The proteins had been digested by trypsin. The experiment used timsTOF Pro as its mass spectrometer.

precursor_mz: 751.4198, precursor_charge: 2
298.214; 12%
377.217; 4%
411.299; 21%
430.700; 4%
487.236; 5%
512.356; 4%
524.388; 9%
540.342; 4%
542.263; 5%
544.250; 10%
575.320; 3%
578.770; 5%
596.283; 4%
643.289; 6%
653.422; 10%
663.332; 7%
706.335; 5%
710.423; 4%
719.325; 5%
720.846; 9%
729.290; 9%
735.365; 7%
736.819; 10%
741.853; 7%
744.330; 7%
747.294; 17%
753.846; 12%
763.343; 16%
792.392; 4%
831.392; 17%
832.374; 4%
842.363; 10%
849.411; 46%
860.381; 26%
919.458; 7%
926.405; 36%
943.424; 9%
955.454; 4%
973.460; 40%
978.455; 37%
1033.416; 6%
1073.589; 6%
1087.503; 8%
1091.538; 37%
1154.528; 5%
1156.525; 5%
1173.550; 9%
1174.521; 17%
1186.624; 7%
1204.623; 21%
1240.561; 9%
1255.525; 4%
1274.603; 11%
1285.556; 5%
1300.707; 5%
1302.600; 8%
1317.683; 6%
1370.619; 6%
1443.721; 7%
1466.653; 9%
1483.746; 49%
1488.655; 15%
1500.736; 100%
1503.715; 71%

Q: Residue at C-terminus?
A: R, that is, arginine.

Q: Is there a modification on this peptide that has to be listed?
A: None.

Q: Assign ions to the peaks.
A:
ion	m/z
y3 +TTR	377.217
y7	792.392
y8 +G	849.411
y9 +E	978.455
y10 +L	1091.538
y11 +L	1204.623
b3 +ALI	298.214
b4 +L	411.299
b5 +L	524.388
b6 +E	653.422
y8-H2O	831.392

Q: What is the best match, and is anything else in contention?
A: ALILLEGENATTTR (0.99)
Likely co-fragmented peptide: IFTNVYGEDTWR, charge 2, m/z 750.86; its peaks: b5 575.320, y6 763.343, y7 926.405, y10 1240.561